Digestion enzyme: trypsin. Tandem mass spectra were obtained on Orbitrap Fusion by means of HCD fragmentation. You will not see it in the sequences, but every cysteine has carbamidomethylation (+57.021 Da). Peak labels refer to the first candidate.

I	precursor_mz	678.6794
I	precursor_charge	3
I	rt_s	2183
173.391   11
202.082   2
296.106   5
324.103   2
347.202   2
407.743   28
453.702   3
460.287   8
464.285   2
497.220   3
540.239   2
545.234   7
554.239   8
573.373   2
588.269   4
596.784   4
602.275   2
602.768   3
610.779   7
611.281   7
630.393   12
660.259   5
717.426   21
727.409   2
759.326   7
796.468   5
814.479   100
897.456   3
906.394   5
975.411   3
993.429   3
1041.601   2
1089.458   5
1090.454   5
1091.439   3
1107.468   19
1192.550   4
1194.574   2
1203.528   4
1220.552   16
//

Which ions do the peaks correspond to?
347.202 y3, 460.287 y4, 573.373 y5, 630.393 y6, 717.426 y7, 814.479 y8, 407.743 y8 2+, 464.285 y9 2+, 1041.601 y10, 324.103 b2, 660.259 b5, 759.326 b6, 906.394 b7, 453.702 b7 2+, 993.429 b8, 497.220 b8 2+, 1107.468 b9, 554.239 b9 2+, 1220.552 b10, 610.779 b10 2+, 796.468 y8-H2O, 975.411 b8-H2O, 1089.458 b9-H2O, 545.234 b9-H2O 2+, 1203.528 b10-NH3, 296.106 a2, 1192.550 a10, 202.082 internal-SN, 611.281 b10 2+ isotope, 1090.454 b9-H2O isotope

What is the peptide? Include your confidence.
CYAQHVFSNLPSGIIATR
How sure: 0.99
Other candidates: none in contention